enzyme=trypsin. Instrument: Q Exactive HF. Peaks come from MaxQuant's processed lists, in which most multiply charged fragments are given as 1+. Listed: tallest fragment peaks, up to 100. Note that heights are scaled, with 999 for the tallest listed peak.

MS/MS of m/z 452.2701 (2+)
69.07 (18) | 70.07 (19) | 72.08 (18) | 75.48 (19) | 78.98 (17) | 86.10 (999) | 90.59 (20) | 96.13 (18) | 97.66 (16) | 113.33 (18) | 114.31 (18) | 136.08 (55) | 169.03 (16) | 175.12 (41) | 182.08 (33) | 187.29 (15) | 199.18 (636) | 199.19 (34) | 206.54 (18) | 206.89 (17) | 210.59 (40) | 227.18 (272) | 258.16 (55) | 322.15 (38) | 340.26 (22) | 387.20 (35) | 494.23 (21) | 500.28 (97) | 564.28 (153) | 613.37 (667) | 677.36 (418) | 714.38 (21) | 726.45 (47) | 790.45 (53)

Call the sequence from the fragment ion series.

Precursor record: m/z 452.2701 | charge 2+ | neutral mass 902.526 Da.

y series, C-terminal residue first, counted from water plus a proton (19.018):
y1 175.12: +156.10 = R
y2 322.15: +147.03 = M(+15.99)
y4 564.28: +242.13 = a gap (could be E + L/I, or K + N, in either order)
y5 677.36: +113.08 = L/I
y6 790.45: +113.09 = L/I
Intact peptide (MH+) less the final y ion: 113.08 = L/I

b ions in order from the N-terminus, measured from a proton (1.007):
b2 227.18: +226.17 = possibly L/I + L/I
b3 340.26: +113.08 = L/I

Together the steps give LLL<242.13>M(ox)R, with each open stretch written as its mass. Leu and Ile weigh the same, so both are written L.

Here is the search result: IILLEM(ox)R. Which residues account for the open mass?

The gap of 242.13 is LE, calculated 242.127.
Total: 902.526 Da calculated, 902.526 Da from the precursor.

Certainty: near certain
Fragment matches:
ion	m/z
imm L/I	86.10
y1	175.12
a2	199.18
b2	227.18
y2-CH4SO	258.16
y2	322.15
b3	340.26
y3-CH4SO	387.20
y4-CH4SO	500.28
y4	564.28
y5-CH4SO	613.37
y5	677.36
y6-CH4SO	726.45
y6	790.45